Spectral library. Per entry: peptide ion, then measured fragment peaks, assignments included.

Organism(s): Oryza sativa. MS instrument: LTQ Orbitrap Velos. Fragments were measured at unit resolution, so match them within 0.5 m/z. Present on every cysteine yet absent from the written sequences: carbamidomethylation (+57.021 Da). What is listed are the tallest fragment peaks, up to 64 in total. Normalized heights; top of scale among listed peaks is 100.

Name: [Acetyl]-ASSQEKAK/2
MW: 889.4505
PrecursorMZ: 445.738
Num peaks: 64
172.97 11 a2
173.95 2
174.97 3
185.04 6
187.19 3
198.92 2
201.00 28 b2
201.97 3
214.12 2
240.10 8
241.17 2
244.13 5
258.29 3
259.08 5
271.96 2
276.16 4
296.38 4
331.19 3
332.12 2
341.12 16
342.08 7
345.10 2
345.80 9 y6++
359.10 5
360.18 3
370.19 2
371.03 3
372.22 3
385.37 8
386.92 3
389.40 15 y7++
390.35 4
391.61 2
394.53 4
395.57 6
396.82 2
397.73 3
400.25 5
401.41 3
404.98 2
410.36 7
414.84 3
416.32 17 b4
417.30 8
419.35 3
475.33 2 y4
501.44 2
511.29 5
533.86 3
554.18 3
554.88 7
633.47 16
634.62 6
673.51 3
675.52 4
676.40 5
690.45 100 y6
691.45 41 y6 isotope
692.45 3
759.43 2 y7-H2O
760.58 2
777.48 36 y7
778.41 11 y7 isotope
787.44 8
Chance of being right: 0.85